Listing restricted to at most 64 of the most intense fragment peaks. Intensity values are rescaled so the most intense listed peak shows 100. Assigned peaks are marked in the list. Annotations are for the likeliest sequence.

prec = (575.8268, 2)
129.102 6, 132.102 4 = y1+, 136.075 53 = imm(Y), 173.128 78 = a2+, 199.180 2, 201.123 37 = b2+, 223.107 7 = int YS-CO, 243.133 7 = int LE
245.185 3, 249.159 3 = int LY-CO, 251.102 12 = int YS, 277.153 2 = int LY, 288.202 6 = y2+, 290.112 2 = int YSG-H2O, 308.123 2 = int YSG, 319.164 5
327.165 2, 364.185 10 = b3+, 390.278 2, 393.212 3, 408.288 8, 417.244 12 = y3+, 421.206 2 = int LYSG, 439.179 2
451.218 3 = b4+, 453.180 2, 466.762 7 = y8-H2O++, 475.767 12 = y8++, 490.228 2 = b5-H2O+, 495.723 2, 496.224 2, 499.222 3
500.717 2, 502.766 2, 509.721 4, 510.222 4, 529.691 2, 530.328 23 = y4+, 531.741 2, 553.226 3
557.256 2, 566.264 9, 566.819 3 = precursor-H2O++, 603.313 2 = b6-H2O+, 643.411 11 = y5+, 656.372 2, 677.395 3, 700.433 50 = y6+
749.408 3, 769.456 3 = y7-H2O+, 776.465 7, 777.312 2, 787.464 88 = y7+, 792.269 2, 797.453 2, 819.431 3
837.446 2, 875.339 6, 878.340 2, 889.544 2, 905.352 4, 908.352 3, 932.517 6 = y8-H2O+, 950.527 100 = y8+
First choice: SLYSGLLERL, probability 99%
PTMs: none
Species: Homo sapiens
Order not shown by the fragments: S1-L2

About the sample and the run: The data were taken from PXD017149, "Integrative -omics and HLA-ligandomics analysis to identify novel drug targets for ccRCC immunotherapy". The material is from Homo sapiens. Sample conditions: material: tumor tissue; clinical group: clear cell renal cell carcinoma; extract: HLA class I peptides (W6/32 immunoprecipitation). Enzyme: none (no digestion step). The mass spectrometer used was LTQ Orbitrap, with HCD as the fragmentation method.